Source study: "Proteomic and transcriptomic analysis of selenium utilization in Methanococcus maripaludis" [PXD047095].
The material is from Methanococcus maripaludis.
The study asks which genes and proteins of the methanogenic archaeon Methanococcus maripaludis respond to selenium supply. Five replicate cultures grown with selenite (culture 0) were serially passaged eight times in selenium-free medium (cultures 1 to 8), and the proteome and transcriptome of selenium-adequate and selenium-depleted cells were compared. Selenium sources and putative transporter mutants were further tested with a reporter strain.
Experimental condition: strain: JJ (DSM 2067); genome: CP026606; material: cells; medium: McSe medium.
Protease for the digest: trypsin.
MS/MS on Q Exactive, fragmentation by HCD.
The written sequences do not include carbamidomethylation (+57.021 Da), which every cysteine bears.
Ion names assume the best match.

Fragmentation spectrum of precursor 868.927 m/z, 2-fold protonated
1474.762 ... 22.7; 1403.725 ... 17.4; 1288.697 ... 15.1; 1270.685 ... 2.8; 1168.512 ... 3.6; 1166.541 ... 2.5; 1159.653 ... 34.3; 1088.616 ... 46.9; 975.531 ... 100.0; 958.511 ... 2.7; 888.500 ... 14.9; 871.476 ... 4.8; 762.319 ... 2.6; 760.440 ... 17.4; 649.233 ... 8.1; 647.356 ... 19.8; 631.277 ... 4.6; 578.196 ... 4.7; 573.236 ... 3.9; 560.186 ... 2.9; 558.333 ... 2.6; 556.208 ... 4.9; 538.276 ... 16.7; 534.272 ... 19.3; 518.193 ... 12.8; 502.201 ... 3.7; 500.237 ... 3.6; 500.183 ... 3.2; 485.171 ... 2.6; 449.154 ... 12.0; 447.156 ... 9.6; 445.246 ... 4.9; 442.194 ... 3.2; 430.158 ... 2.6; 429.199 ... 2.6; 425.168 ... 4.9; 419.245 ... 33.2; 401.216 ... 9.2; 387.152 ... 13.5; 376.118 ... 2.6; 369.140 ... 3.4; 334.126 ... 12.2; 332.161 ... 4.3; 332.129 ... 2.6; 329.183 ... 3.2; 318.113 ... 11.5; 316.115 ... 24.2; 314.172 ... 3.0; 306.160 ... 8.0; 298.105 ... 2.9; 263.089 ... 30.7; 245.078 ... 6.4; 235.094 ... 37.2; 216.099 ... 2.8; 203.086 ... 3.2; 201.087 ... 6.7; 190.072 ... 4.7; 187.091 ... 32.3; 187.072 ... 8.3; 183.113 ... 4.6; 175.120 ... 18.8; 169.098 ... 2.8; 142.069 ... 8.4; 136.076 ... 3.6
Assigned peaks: [(175.120, "y1"), (187.072, "internal AD"), (201.087, "internal EA"), (203.086, "internal MA"), (216.099, "internal SQ"), (235.094, "a2"), (245.078, "b2-H2O"), (263.089, "b2"), (306.160, "y2"), (314.172, "internal EAI"), (316.115, "b3-H2O"), (318.113, "internal MAD"), (329.183, "internal ISQ"), (334.126, "b3"), (387.152, "internal ADEA"), (419.245, "y3"), (429.199, "internal DEAI"), (447.156, "internal MADE"), (449.154, "b4"), (534.272, "y4"), (560.186, "b5-H2O"), (578.196, "b5"), (647.356, "y5"), (649.233, "b6"), (760.440, "y6"), (762.319, "b7"), (871.476, "y7-NH3"), (888.500, "y7"), (958.511, "y8-NH3"), (975.531, "y8"), (1088.616, "y9"), (1159.653, "y10"), (1270.685, "y11-H2O"), (1288.697, "y11"), (1403.725, "y12"), (1474.762, "y13")]
Putative peptide: MMADEAISQILDLMR
ID confidence: 0.99
Molecular formula: C72H125N19O24S3
Theoretical neutral mass: 1735.8307 Da
Intensity explained: 78%